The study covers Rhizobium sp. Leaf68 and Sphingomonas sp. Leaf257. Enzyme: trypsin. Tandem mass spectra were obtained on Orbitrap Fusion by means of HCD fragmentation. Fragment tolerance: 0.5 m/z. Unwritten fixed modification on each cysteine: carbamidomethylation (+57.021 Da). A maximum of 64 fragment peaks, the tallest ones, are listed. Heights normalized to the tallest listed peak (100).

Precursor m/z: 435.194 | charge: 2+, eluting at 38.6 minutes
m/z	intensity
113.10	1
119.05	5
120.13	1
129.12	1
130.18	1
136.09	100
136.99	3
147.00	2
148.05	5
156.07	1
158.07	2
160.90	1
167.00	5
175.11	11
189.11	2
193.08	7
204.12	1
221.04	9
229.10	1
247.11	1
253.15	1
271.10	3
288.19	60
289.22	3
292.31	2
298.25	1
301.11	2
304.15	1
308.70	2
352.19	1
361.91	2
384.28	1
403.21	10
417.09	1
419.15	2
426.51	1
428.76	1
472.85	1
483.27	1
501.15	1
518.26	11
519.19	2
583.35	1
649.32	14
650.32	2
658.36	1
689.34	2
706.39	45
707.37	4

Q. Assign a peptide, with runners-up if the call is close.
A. YGMDDLR
Estimated probability: 99%

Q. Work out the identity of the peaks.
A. y2 (288.19) | y6 (706.39) | y5 (649.32) | y4 (518.26) | y1 (175.11) | y3 (403.21) | b2 (221.04) | a2 (193.08) | y6 iso1 (707.37) | y2-NH3 (271.10) | y1-NH3 (158.07) | y5 iso1 (650.32) | y4 iso1 (519.19)

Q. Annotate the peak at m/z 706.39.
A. m/z 706.39 is labelled y6, which refers to the last 6 residues (GMDDLR), charge 1+.